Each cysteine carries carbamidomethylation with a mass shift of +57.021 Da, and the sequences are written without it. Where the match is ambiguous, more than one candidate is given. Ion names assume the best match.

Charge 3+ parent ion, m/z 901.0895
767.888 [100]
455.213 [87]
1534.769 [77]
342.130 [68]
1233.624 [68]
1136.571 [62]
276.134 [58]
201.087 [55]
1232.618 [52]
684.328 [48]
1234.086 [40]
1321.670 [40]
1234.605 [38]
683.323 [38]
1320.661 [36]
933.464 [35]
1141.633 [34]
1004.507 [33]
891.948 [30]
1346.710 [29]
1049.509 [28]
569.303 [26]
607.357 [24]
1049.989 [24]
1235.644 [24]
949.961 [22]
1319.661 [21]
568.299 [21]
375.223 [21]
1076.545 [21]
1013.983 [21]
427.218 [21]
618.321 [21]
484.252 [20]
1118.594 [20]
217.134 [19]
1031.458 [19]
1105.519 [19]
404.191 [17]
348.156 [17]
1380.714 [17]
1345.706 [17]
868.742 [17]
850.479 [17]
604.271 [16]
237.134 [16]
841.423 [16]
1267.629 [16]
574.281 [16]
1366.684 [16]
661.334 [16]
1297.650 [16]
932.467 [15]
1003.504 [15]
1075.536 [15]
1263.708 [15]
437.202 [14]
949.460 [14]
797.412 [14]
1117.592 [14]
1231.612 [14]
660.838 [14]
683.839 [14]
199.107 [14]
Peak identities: y_5 (607.357) | y_7 (850.479) | y_10 (1136.571) | y_11 (1235.644) | y_11++ (618.321) | y_12 (1366.684) | y_12++ (683.839) | y_14 (1534.769) | y_14++ (767.888) | y_15++ (841.423) | y_16++ (891.948) | y_17++ (949.460) | y_18++ (1013.983) | y_19++ (1049.509) | b_2 (201.087) | b_3 (348.156) | b_5 (604.271) | int FQQ (404.191) | y_17++ iso1 (949.961)
Call: AEFQQAEDTFPAMVGNDKDFLATR - confident
Mods: none
Formula: C118H177N31O40S
Calculated mass: 2700.2490 Da
Backbone bonds with an ion: 13 of 23
Protein: Polyketide synthase type I (MXAN_3620, Q1D6B6)
Protein positions: 144-167
Species: Myxococcus xanthus

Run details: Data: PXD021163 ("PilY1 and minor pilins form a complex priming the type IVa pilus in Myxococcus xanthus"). Material from Myxococcus xanthus DK 1622 was analysed. Experimental condition: strain: DK1622 derivative. Cleavage enzyme: trypsin. Measured on Q Exactive.